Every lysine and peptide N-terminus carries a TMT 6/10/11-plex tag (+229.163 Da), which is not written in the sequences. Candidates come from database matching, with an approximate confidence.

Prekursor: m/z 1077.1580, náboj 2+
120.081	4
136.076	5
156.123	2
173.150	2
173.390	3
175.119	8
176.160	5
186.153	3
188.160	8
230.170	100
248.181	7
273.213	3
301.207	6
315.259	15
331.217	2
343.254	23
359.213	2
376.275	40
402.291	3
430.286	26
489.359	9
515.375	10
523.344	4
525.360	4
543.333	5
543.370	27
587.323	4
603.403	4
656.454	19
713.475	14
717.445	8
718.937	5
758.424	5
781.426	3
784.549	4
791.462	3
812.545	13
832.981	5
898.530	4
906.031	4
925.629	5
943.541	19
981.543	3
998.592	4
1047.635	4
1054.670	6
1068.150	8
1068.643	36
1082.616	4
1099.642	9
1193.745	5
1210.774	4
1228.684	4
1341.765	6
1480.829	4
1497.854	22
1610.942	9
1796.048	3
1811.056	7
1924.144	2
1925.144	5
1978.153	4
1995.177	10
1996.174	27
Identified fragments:
mz,ion
376.275,y1
489.359,y2
603.403,y3
717.445,y4
943.541,y6
1099.642,y7
1228.684,y8
1341.765,y9
1497.854,y11
1610.942,y12
1811.056,y14
906.031,y14 2+
343.254,b1
430.286,b2
543.370,b3
656.454,b4
713.475,b5
812.545,b6
925.629,b7
1054.670,b8
1210.774,b9
718.937,b11 2+
832.981,b13 2+
1082.616,y7-NH3
1480.829,y11-NH3
525.360,b3-H2O
1193.745,b9-NH3
315.259,a1
402.291,a2
515.375,a3
784.549,a6
1068.150,parent-H2O 2+
1068.643,parent-NH3 2+
230.170,tag ion
Interpretation: LSLIGVIERPENNLK
Probability correct: 99%
Calculated monoisotopic mass: 2152.2985 Da
Precursor error: +1.4 ppm
Intensity explained: 76%
Bond coverage: 13 of 14
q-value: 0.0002
Precursor neutral mass: 2152.301 Da
Residues whose order the peaks leave open: P10-E11

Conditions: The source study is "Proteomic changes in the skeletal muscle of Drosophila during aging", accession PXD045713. Origin (species): Drosophila melanogaster. Sample conditions: run type: fraction series; strain: w1118; material: thorax (skeletal muscle), male; mixed conditions: age 1 week and 8 weeks; fraction: 12. Enzymatic digestion was performed using trypsin. Measured on Orbitrap Fusion (HCD).